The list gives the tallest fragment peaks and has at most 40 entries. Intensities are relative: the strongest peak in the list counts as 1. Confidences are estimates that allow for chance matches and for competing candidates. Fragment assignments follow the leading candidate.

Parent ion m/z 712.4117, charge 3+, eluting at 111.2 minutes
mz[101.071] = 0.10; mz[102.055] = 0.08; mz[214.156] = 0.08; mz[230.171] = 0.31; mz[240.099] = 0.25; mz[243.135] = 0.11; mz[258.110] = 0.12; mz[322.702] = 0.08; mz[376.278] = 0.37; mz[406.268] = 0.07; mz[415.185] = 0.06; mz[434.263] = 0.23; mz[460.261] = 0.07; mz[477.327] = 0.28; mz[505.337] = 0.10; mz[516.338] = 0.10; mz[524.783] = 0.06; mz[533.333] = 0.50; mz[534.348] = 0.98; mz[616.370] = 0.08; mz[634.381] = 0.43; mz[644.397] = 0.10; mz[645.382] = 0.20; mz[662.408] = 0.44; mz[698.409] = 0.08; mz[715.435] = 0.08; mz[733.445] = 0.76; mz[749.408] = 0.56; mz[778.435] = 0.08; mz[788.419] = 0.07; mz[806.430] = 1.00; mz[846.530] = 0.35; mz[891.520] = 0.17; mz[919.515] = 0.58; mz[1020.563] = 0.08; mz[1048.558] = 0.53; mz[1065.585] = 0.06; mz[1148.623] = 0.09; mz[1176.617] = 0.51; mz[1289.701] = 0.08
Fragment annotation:
101.071  immonium Q
102.055  immonium E
230.171  cleaved tag
240.099  int(EQ-H2O)
243.135  int(LE)
258.110  int(EQ)
322.702  y4-H2O^2
376.278  y1
406.268  a2
415.185  int(N[Deamidated]GLE)
434.263  b2
477.327  y2
505.337  a3
516.338  y3-H2O
533.333  b3
534.348  y3
616.370  b4-H2O
634.381  b4
644.397  y4-H2O
645.382  y4-NH3
662.408  y4
715.435  y5-H2O
733.445  y5
749.408  b5
778.435  a6
788.419  b6-H2O
806.430  b6
846.530  y6
891.520  a7
919.515  b7
1020.563  a8
1048.558  b8
1148.623  a9
1176.617  b9
1289.701  b10
Proposed peptides: {"[TMT6plex]-GFVTN[Deamidated]GLEQIIAQGTK[TMT6plex]": 0.99}
PTMs: a TMT 6/10/11-plex tag on the N-terminus, deamidation on N5 and a TMT 6/10/11-plex tag on K16 | Chemical formula: C90[13C]8H161N21[15N]2O29 | Precursor error: +4.4 ppm | Explained intensity: 97% | Source protein: Oxidoreductase FAD/NAD(P)-binding domain protein (Dhaf_3502, B8FQ59) | Position in protein: 167-182 | Species: Desulfitobacterium hafniense | Stretches of unproven order: G1-F2

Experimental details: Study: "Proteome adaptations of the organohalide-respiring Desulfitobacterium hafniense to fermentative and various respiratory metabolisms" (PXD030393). Organism: Desulfitobacterium hafniense DCB-2. The sample: strain: DCB-2; material: cells; extract: OFF-Gel peptide fraction; fraction: 01. Digested with trypsin. MS instrument: Orbitrap Fusion Lumos | fragmentation: HCD.